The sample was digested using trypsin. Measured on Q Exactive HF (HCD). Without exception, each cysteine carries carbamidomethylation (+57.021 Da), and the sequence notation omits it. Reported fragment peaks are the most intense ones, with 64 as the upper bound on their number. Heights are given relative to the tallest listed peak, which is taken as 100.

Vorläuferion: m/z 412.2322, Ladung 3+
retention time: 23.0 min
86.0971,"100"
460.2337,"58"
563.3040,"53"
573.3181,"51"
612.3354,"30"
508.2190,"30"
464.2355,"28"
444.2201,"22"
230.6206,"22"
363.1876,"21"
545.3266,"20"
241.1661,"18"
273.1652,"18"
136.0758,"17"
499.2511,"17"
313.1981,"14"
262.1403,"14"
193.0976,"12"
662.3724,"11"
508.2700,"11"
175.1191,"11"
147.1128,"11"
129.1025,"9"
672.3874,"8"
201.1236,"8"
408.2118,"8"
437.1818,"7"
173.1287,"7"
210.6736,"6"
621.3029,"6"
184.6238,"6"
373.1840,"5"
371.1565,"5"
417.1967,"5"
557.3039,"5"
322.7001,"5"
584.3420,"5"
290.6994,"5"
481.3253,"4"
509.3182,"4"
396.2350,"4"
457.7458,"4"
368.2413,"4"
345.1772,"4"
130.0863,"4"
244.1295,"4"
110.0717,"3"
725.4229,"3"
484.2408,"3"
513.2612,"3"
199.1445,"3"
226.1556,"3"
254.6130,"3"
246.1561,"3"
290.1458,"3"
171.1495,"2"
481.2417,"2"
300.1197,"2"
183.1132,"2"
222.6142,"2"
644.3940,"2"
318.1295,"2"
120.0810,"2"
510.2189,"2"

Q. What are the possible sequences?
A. RVGM[+15.9949]IVVTTDK, 99%

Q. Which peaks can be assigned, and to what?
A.
L/I immonium	86.0971
b2-NH3++	120.0810
y1-H2O	129.1025
y1-NH3	130.0863
y1	147.1128
int VV-CO	171.1495
int VT-CO	173.1287
int VT-H2O	183.1132
int VV	199.1445
int VT	201.1236
b4++	230.6206
y2-H2O	244.1295
y2	262.1403
int TTD-H2O	300.1197
b3	313.1981
int TTD	318.1295
y3-H2O	345.1772
y3	363.1876
b4-CH4SO	396.2350
int VTTD	417.1967
b4	460.2337
y4	464.2355
b5-CH4SO	509.3182
a5	545.3266
y5	563.3040
b5	573.3181
a6	644.3940
y6	662.3724
b6	672.3874

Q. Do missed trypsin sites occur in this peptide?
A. The chain stayed uncut after R1, which makes 1.

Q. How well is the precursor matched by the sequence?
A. Referenced to the computed m/z of 412.2323, the error is -0.3 ppm.

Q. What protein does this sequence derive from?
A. ATP synthase gamma chain (atpG, Q0K5M6), residues 75 to 85.

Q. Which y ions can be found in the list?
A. y1, y2, y3, y4, y5 and y6.